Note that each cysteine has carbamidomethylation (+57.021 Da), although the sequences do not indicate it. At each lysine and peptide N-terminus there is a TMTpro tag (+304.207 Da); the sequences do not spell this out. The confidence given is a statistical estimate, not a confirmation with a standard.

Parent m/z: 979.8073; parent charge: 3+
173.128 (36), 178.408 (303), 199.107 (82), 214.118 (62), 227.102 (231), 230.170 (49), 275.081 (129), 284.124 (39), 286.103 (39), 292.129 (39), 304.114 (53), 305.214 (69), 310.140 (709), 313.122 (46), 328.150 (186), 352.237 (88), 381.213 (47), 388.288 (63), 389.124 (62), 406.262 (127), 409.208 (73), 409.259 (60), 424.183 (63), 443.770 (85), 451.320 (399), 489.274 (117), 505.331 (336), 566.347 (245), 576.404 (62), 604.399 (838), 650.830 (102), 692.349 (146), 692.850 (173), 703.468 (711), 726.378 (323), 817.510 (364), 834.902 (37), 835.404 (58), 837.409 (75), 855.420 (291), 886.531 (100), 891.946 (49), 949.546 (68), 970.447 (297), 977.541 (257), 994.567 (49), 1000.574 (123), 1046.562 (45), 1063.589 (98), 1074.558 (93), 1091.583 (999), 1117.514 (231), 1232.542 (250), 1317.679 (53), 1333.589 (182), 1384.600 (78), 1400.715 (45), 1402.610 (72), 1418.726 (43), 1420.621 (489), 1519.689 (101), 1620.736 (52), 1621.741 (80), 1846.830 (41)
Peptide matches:
  TVVVNCNPETVSTDFDECDK - firm
PTMs: only the fixed ones; Calculated mass: 2936.4029 Da; Intensity explained: 81%; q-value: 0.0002; Organism: Homo sapiens; Residues whose order the peaks leave open: P8-E9
Ions assigned:
mz,ion
199.107,int. PE-CO
214.118,int. VN
227.102,int. PE
275.081,int. NC
286.103,int. STD-H2O
304.114,int. STD
305.214,tag ion
310.140,int. PET-H2O
328.150,int. PET
389.124,int. NCN
406.262,b1
451.320,y1
505.331,b2
566.347,y2
576.404,a3
604.399,b3
703.468,b4
726.378,y3
817.510,b5
837.409,y4-H2O
855.420,y4
949.546,a6
970.447,y5
977.541,b6
1063.589,a7
1074.558,b7-NH3
1091.583,b7
1117.514,y6
1232.542,y7
1317.679,b9
1333.589,y8
1400.715,b10-H2O
1402.610,y9-H2O
1418.726,b10
1420.621,y9
1519.689,y10
1620.736,y11
1621.741,y11 iso1
1846.830,y13

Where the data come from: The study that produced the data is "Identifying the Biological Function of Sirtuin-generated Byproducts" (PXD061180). Origin (species): Homo sapiens. Conditions of this sample: strain: HCT116; material: cell lysate; extract: soluble fraction after 48-58 °C heat gradient; multiplexed treatments: water control, O-acetyl-ADP-ribose, ADP-ribose, nicotinamide, NAD, AMP (1 mM each). Proteins were digested with trypsin. Acquisition: HCD on Orbitrap Fusion Lumos.